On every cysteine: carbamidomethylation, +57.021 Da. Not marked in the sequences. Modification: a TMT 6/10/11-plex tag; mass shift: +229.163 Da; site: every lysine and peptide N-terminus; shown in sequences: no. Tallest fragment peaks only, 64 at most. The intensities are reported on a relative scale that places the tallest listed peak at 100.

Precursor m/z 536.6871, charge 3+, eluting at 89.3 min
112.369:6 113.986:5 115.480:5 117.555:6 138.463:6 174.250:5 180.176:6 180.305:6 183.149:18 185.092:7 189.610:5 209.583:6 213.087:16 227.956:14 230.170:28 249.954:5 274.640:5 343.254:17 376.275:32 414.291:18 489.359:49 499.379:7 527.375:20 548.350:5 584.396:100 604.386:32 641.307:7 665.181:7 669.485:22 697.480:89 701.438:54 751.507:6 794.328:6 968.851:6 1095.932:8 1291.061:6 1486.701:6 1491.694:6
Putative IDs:
* LALGLPLPDIK 0.99
Chemical formula: C71[13C]8H136N14[15N]2O18; Theoretical neutral mass: 1607.0428 Da; Precursor error: -2.0 ppm; Matched intensity: 75%; Cleavages seen: 9 of 10; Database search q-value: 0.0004; From protein: Multifunctional protein r (r, P05990)
Annotated peaks:
112.369 6 n/a
113.986 5 n/a
115.480 5 n/a
117.555 6 n/a
138.463 6 n/a
174.250 5 n/a
180.176 6 n/a
180.305 6 n/a
183.149 18 n/a
185.092 7 int. PD-CO
189.610 5 n/a
209.583 6 n/a
213.087 16 int. PD
227.956 14 n/a
230.170 28 intact tag
249.954 5 n/a
274.640 5 n/a
343.254 17 b1+
376.275 32 y1+
414.291 18 b2+
489.359 49 y2+
499.379 7 a3+
527.375 20 b3+
548.350 5 n/a
584.396 100 b4+
604.386 32 y3+
641.307 7 n/a
665.181 7 n/a
669.485 22 a5+
697.480 89 b5+
701.438 54 y4+
751.507 6 n/a
794.328 6 n/a
968.851 6 n/a
1095.932 8 n/a
1291.061 6 n/a
1486.701 6 n/a
1491.694 6 n/a

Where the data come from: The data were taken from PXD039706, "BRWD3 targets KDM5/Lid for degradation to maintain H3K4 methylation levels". Sample origin: Drosophila melanogaster. Sample details: material: embryos; time: 18-24 h after egg laying; extract: anti-HA immunoprecipitation; mixed conditions: BRWD3-HA IP and Oregon-R control IP, 3 replicates each. Proteins were cut into peptides with trypsin. Instrument and fragmentation method: Orbitrap Fusion, HCD.